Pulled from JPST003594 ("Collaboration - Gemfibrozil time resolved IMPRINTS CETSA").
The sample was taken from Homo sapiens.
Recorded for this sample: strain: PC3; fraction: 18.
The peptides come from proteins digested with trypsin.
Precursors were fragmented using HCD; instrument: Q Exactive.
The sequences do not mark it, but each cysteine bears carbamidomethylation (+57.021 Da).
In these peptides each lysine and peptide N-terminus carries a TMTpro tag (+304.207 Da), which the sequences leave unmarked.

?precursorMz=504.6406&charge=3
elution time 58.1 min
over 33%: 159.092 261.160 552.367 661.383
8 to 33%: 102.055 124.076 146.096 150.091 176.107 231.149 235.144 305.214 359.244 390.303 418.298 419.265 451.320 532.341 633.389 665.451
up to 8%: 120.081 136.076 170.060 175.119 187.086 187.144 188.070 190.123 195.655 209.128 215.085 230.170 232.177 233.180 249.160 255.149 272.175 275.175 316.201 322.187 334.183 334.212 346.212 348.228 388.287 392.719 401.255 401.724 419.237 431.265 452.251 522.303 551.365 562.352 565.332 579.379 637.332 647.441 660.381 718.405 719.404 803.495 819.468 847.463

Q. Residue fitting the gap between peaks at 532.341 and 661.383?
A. For a gap of 129.042, the match is glutamate (E), with residue mass 129.043.

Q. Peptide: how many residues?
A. A total of 7 residues.

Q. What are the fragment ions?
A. 451.320 y1; 552.367 y2; 665.451 y3; 418.298 b1; 532.341 b2; 661.383 b3; 847.463 b4; 647.441 y3-H2O; 390.303 a1; 633.389 a3; 819.468 a4; 102.055 imm(E); 159.092 imm(W); 305.214 whole tag

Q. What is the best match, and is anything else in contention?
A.
- INEWLTK (prob. 95%)

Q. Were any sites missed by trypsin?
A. The peptide contains none.

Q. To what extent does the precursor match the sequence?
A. The calculated m/z equals 504.6408; accordingly, the error equals -0.3 ppm.

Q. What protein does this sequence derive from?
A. Caldesmon (CALD1, Q05682), residues 746 to 752.

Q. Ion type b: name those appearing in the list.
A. b1, b2, b3 and b4.